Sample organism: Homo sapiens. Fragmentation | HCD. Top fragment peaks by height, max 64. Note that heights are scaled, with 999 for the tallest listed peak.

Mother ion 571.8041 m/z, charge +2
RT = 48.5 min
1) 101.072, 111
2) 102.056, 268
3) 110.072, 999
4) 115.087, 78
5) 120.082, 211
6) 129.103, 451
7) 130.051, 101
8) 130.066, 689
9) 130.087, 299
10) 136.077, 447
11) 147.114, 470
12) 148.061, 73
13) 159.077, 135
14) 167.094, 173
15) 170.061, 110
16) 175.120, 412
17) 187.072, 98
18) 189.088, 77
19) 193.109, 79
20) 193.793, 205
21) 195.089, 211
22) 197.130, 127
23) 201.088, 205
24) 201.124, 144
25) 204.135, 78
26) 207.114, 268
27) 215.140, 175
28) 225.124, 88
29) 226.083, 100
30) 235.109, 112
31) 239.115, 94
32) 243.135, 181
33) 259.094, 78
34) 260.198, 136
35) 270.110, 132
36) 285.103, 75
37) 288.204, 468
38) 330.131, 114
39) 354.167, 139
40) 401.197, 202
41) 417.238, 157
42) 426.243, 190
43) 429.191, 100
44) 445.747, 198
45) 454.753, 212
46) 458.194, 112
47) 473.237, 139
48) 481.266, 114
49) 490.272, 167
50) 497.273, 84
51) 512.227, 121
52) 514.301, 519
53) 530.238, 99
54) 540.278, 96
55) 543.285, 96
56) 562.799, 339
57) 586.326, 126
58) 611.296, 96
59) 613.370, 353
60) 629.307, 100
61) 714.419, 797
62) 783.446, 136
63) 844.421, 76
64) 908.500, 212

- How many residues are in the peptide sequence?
  Number of residues: 10.

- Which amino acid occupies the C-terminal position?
  Arginine, symbol R.

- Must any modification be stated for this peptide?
  Modifications to report: none.

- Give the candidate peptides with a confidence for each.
  YAGHTVPELR
Certainty: high

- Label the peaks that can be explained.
  - immonium E, 102.056
- immonium H, 110.072
- immonium Y, 136.077
- int GH-CO, 167.094
- y1, 175.120
- int GH, 195.089
- int VP, 197.130
- int TV, 201.124
- a2, 207.114
- int EL-CO, 215.140
- int EL-H2O, 225.124
- b2, 235.109
- int HT, 239.115
- int EL, 243.135
- y2, 288.204
- a4, 401.197
- y7-H2O++, 417.238
- y7++, 426.243
- b4, 429.191
- y8-H2O++, 445.747
- y8++, 454.753
- y9-H2O++, 481.266
- y9++, 490.272
- y4-NH3, 497.273
- b5-H2O, 512.227
- y4, 514.301
- b5, 530.238
- p-H2O++, 562.799
- b6-H2O, 611.296
- y5, 613.370
- b6, 629.307
- y6, 714.419
- y8, 908.500